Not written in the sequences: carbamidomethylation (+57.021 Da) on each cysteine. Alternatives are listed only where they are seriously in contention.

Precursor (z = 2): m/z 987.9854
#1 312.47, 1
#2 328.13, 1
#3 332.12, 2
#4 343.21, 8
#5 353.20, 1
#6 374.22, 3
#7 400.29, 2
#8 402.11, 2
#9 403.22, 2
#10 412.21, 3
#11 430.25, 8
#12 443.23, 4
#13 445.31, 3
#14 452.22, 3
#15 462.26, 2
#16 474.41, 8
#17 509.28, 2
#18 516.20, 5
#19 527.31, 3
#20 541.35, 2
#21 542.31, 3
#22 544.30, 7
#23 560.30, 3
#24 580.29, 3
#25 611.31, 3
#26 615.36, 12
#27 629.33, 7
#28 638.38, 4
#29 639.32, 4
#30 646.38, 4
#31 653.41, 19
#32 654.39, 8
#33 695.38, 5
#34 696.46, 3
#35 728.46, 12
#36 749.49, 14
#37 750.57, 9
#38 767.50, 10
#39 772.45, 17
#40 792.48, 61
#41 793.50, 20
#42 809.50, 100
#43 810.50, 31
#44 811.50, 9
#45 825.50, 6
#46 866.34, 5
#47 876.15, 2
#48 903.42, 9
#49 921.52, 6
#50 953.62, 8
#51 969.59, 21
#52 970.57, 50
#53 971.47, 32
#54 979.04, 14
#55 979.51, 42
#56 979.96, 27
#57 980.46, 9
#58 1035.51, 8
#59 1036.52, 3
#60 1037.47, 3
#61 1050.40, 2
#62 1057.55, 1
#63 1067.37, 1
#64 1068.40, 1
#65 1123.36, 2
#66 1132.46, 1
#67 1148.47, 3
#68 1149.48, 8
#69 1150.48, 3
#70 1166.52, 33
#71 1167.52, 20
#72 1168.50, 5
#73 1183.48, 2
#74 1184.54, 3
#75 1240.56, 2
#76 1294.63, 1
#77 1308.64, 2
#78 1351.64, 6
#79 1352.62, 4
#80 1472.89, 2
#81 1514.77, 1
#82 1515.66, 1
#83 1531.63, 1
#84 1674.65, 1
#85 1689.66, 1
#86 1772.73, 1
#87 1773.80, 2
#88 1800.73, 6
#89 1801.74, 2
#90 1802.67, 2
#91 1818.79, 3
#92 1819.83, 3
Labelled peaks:
| m/z | ion |
|---|---|
| 615.36 | y5+ |
| 809.50 | y7+ +PP |
| 903.42 | y15++ |
| 792.48 | b7+ |
| 1166.52 | b10+ +MNE |
| 1800.73 | b16+ |
| 541.35 | y4-NH3+ |
| 695.38 | y6-NH3+ |
| 921.52 | y8-NH3+ |
| 1035.51 | y9-NH3+ |
| 1351.64 | y12-NH3+ |
| 646.38 | b6-H2O+ |
| 1148.47 | b10-H2O+ |
| 1149.48 | b10-NH3+ |
| 979.04 | prec-H2O++ |
| 979.96 | prec-NH3++ |
| 696.46 | y6-NH3+ M+1 |
| 793.50 | b7+ M+1 |
| 810.50 | y7+ M+1 |
| 1036.52 | y9-NH3+ M+1 |
| 1150.48 | b10-NH3+ M+1 |
| 1167.52 | b10+ M+1 |
| 1352.62 | y12-NH3+ M+1 |
| 1801.74 | b16+ M+1 |
Plausible peptides:
#1 VALCYGQMNEPPGNRLR [0.90]
PTMs: only the fixed ones
Chemical formula: C83H135N27O25S2
Mass error: -0.1 ppm
Share of listed intensity explained: 49%
Bond coverage: 5 of 16
From protein: ATP synthase subunit beta (atpD, A0A1E7YWP9)
Location: 209-225
Organism: Acidithiobacillus caldus
Precursor neutral mass: 1973.956 Da
Order taken from the database: V1-A2, L3-Q7, M8-E10, G13-L16

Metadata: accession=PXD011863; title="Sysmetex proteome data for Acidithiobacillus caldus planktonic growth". The sample was prepared from Acidithiobacillus caldus. Recorded for this sample: material: planktonic cells. Protein cleavage by trypsin. Instrument = LTQ Orbitrap Elite. MS2 resolution: low (0.5 m/z tolerance).